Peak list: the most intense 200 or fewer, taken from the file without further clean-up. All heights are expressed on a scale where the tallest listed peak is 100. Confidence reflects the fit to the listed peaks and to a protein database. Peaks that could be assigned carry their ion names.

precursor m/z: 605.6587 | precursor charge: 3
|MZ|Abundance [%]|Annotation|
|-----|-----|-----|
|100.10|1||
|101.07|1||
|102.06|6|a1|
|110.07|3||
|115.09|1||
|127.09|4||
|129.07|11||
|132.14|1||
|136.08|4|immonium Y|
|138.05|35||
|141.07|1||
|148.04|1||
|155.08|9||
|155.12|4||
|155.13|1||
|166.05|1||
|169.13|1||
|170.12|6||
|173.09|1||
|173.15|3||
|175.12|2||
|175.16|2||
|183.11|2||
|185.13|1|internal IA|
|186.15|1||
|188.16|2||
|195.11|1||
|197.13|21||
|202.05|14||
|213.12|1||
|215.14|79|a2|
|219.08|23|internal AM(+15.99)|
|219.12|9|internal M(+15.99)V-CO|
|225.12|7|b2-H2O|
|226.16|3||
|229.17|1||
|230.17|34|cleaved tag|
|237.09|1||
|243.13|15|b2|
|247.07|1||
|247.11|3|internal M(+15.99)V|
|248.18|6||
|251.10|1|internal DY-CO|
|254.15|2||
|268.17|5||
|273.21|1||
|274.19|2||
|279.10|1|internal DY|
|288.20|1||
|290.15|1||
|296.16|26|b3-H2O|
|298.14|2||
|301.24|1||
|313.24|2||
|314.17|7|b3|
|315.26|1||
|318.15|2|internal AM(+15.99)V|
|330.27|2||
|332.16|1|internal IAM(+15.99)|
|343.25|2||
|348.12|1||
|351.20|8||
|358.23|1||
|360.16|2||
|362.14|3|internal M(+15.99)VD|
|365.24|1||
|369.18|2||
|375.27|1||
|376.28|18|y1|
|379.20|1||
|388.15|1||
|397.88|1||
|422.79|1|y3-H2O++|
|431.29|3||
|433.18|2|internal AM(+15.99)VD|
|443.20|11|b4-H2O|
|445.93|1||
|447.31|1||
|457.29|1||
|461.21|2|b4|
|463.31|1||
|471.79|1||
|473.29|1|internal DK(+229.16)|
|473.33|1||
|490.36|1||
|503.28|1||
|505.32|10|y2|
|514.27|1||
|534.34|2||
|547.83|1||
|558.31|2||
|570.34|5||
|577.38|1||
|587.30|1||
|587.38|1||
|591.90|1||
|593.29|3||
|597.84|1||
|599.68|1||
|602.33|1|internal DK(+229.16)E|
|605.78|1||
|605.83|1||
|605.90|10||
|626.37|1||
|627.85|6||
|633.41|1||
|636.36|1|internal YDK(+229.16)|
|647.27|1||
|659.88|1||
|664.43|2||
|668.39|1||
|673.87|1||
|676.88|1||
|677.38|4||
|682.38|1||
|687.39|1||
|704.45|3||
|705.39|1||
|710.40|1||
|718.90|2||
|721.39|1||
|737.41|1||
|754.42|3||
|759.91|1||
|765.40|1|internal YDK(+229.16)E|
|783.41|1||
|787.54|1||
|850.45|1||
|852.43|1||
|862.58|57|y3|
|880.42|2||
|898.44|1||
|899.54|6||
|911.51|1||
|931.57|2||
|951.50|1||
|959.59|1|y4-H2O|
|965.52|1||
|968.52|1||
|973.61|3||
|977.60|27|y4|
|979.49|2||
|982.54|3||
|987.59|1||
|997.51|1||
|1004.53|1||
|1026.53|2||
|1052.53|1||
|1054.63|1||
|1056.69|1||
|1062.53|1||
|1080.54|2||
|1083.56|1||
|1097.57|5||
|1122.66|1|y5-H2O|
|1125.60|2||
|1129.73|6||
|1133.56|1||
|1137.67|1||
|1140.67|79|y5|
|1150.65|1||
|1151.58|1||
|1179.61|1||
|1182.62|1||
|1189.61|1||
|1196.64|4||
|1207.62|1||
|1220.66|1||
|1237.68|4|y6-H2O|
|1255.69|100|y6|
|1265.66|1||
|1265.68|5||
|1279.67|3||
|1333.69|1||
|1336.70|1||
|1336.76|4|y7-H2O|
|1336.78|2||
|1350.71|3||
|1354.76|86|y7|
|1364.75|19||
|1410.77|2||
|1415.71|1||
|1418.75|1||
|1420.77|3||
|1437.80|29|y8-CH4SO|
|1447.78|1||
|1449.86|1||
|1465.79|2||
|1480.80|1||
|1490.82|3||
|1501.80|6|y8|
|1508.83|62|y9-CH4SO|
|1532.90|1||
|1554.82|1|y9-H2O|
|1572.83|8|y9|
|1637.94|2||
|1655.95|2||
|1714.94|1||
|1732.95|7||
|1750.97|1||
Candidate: EIAM(+15.99)VDYDK(+229.16)EK(+229.16)
Confidence: 99%
Alternative assignments: none
Modifications: oxidation on M4, a TMT 6/10/11-plex tag on K9 and a TMT 6/10/11-plex tag on K11 | Explained intensity: 66% | Bond coverage: 9 of 10 | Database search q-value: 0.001 | Stretches of unproven order: E1-I2

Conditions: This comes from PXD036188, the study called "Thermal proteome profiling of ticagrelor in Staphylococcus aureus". This one is from Staphylococcus aureus. Recorded for this sample: tmt mix: ticagrelor doses and temperatures (2D thermal proteome profiling). Digest: trypsin. Run on Q Exactive.